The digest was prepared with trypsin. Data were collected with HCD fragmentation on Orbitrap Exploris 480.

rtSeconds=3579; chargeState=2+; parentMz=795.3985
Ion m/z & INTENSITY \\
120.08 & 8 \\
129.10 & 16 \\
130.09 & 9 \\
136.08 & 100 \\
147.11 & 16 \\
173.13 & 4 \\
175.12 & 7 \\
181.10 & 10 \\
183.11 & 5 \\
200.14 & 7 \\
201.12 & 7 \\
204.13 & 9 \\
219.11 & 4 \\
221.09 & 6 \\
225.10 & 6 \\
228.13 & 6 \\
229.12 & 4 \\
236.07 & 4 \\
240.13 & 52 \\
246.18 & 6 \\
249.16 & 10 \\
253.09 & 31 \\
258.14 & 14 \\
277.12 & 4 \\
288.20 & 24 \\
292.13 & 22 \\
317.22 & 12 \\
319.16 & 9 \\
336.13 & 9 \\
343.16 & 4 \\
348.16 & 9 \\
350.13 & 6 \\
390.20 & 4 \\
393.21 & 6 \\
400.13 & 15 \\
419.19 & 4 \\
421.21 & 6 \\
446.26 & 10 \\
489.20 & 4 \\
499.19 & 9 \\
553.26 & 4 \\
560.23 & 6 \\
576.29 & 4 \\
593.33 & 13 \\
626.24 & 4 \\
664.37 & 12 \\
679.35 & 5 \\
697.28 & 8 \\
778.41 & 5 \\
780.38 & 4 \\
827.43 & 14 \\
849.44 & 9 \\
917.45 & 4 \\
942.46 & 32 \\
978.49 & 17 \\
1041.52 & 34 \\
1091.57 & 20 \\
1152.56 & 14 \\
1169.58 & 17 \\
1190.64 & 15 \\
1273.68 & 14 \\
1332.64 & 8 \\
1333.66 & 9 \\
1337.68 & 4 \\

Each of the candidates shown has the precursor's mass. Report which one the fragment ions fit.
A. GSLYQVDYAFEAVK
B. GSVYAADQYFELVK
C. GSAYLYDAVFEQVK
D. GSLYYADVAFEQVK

A; GSLYQVDYAFEAVK. Matched b and y ions stand at 13 for A, 3 for B, 2 for C and 6 for D.

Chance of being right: 0.99
Matched peaks: Imm-F = 120.08, y1-H2O = 129.10, y1-NH3 = 130.09, Imm-Y = 136.08, y1 = 147.11, internal SL-CO = 173.13, internal SL-H2O = 183.11, internal QV-CO = 200.14, internal SL = 201.12, internal AF = 219.11, internal QV = 228.13, b3-H2O = 240.13, y2 = 246.18, b3 = 258.14, internal FE = 277.12, internal YQ = 292.13, y3 = 317.22, internal QVD = 343.16, internal AFE = 348.16, internal DYA = 350.13, a4 = 393.21, b4 = 421.21, y4 = 446.26, y5 = 593.33, y6 = 664.37, y7 = 827.43, y8 = 942.46, y9 = 1041.52, y10-NH3 = 1152.56, y10 = 1169.58, y11 = 1332.64, y11 iso1 = 1333.66